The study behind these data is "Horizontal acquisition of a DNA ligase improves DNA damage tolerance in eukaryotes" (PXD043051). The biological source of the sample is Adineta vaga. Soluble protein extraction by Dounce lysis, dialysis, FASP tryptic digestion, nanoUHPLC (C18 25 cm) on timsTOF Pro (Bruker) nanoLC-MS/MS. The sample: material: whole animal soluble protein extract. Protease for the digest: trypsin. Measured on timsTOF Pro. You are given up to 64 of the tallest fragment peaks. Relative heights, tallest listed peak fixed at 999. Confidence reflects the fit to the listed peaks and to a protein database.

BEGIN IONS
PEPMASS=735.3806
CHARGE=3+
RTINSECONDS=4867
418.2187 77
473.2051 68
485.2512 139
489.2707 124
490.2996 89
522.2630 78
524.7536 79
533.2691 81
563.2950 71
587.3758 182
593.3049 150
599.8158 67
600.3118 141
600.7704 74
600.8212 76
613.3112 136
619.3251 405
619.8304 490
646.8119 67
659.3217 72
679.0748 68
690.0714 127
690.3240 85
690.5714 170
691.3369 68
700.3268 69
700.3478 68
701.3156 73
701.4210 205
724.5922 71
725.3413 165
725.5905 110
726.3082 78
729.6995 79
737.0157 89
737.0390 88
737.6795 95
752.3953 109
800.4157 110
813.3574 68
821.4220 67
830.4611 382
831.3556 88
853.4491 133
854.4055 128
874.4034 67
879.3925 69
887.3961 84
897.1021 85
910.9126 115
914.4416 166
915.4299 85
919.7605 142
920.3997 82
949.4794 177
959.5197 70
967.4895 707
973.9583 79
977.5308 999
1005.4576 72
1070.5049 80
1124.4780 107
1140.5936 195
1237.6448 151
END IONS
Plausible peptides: unknown
Precursor neutral mass: 2203.120 Da